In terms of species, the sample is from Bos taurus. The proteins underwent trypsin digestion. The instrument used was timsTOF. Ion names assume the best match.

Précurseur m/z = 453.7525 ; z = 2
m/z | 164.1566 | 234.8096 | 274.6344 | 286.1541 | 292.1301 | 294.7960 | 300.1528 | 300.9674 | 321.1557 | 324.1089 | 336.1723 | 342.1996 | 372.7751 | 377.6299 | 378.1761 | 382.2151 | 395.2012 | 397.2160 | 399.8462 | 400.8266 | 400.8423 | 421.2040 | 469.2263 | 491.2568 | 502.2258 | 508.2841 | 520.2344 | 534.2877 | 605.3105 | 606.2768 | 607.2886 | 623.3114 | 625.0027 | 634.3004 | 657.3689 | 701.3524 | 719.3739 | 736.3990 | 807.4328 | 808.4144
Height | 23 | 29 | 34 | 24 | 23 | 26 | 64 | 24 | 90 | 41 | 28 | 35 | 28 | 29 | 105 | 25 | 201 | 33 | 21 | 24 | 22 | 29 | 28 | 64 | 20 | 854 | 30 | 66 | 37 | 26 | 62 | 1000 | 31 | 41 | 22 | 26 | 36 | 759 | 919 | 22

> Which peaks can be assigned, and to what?
AID internal (300.1528), y(2)-NH3 (321.1557), IDL internal (342.1996), y(3)-NH3 (378.1761), y(3) (395.2012), y(4)-NH3 (491.2568), y(4) (508.2841), y(5) (623.3114), y(6)-NH3 (719.3739), y(6) (736.3990), y(7) (807.4328)

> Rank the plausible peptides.
VAIDLGYR - confident

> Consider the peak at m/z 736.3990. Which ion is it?
m/z 736.3990 corresponds to y(6), i.e. the last 6 residues (IDLGYR), charge 1+.

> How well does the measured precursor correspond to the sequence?
Calculated m/z 453.7558 implies an error of -7.3 ppm.